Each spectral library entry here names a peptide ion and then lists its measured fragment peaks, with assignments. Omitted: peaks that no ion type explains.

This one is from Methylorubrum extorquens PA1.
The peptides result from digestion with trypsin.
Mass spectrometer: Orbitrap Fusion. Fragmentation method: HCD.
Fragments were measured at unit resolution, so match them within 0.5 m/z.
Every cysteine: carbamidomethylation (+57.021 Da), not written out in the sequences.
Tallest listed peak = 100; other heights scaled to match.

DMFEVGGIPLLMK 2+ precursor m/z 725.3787
120.02; I=35 (Imm-F)
147.14; I=7 (y1)
219.06; I=38 (a2)
247.07; I=66 (b2)
376.22; I=18 (b3-H2O)
391.23; I=11 (y3)
394.13; I=36 (b3)
495.12; I=7 (a4)
523.34; I=45 (b4)
593.53; I=6 (y11-H2O 2+)
601.48; I=90 (y5)
602.53; I=8 (y5 M+1)
622.47; I=5 (b5)
714.64; I=8 (y6)
771.65; I=25 (y7)
828.64; I=100 (y8)
829.57; I=21 (y8 M+1)
927.75; I=41 (y9)
928.72; I=9 (y9 M+1)
1056.83; I=12 (y10)
Probability correct: 99%